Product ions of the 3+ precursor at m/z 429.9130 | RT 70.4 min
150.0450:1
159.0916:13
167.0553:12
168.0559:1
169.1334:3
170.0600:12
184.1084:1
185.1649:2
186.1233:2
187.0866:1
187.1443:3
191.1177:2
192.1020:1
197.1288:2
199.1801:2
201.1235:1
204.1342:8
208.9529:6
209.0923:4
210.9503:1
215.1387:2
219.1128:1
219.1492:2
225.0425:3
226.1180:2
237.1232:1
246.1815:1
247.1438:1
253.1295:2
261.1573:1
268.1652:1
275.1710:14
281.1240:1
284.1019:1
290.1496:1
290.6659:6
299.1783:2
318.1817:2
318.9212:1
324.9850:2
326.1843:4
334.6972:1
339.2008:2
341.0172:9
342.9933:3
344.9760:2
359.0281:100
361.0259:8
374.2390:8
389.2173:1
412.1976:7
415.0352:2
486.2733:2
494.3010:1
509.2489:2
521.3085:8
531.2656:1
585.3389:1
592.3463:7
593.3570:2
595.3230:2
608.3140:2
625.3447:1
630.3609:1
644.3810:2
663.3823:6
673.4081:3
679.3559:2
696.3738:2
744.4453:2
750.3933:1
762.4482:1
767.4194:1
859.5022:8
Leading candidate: WNKPVAAFVAGK
Assignment confidence: 99%
Formula: C62H94N16O14; Monoisotopic mass: 1286.7135 Da; Backbone bonds with an ion: 9 of 11; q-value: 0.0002; Protein match: Succinyl-CoA ligase alpha subunit (sucD1, O67729); Protein's organism: Aquifex aeolicus; Observed mass: 1286.717 Da; Order not shown by the fragments: W1-N2, G11-K12
Fragment matches: 275.17 is y3, 159.09 is immonium W, 374.24 is y4, 859.50 is y9, 204.13 is y2, 521.31 is y5, 412.20 is b3-NH3, 592.35 is y6, 663.38 is y7, 318.18 is internal AFV, 186.12 is y2-H2O, 679.36 is b6-NH3, 608.31 is b5-NH3, 339.20 is internal PVAA, 486.27 is internal PVAAF, 509.25 is b4-NH3, 284.10 is b2-NH3, 268.17 is internal PVA, 389.22 is internal VAAF, 762.45 is y8, 585.34 is internal PVAAFV, 290.15 is internal AAF, 261.16 is y5++, 625.34 is b5, 750.39 is b7-NH3, 494.30 is y10++, 767.42 is b7

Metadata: The sample derives from Aquifex aeolicus. Sample details: strain: VF5; material: cells; medium: SME mineral medium with H2/CO2 and thiosulfate; time: late exponential phase; extract: soluble fraction. The proteins had been digested by trypsin. These are HCD spectra acquired on Q Exactive.